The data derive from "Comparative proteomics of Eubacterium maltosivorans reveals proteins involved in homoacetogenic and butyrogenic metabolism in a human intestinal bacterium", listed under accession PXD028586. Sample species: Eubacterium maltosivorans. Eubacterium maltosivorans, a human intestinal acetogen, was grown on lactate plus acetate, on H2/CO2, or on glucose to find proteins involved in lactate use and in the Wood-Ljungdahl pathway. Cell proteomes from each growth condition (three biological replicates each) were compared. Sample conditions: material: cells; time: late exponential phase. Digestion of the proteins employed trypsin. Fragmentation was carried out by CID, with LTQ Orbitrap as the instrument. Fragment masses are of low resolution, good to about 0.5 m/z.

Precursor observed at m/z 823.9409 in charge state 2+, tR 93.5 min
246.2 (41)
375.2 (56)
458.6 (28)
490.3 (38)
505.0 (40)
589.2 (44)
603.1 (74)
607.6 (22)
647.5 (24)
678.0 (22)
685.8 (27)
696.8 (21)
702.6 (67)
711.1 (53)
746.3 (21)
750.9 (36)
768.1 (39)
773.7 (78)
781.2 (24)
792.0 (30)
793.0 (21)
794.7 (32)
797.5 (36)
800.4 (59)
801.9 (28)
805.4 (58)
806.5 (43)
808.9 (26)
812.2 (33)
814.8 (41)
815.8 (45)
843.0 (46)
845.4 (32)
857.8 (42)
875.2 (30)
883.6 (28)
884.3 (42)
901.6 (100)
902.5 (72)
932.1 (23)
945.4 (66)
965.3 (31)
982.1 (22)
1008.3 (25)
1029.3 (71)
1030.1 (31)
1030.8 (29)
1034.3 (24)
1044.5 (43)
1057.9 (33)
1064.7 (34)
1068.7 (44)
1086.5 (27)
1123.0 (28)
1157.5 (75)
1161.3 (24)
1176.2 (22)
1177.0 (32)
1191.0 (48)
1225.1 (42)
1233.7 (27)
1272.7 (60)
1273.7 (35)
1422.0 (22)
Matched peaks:
- y2, 246.2
- y3, 375.2
- y4, 490.3
- y10(2+), 589.2
- y5, 603.1
- y6, 702.6
- y12(2+), 711.1
- b6, 746.3
- y7, 773.7
- precursor-H2O(2+), 814.8
- precursor-NH3(2+), 815.8
- y8-H2O, 883.6
- y8, 901.6
- y8 isotope, 902.5
- b8, 945.4
- b9, 1044.5
- y10, 1177.0
- b11, 1272.7
- b11 isotope, 1273.7
Top hit: ILEDFKQAVLDEAR
Chance of being right: 99%
Other possibilities: none
Modified residues: none
Elemental formula: C73H119N19O24
Calculated mass: 1645.8675 Da
Matched intensity: 40%
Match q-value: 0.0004
Source protein: V-ATPase E-subunit VatE (CPZ25_004445, A0A4P9CD55)
Position in protein: 50-63
Taxon: Eubacterium maltosivorans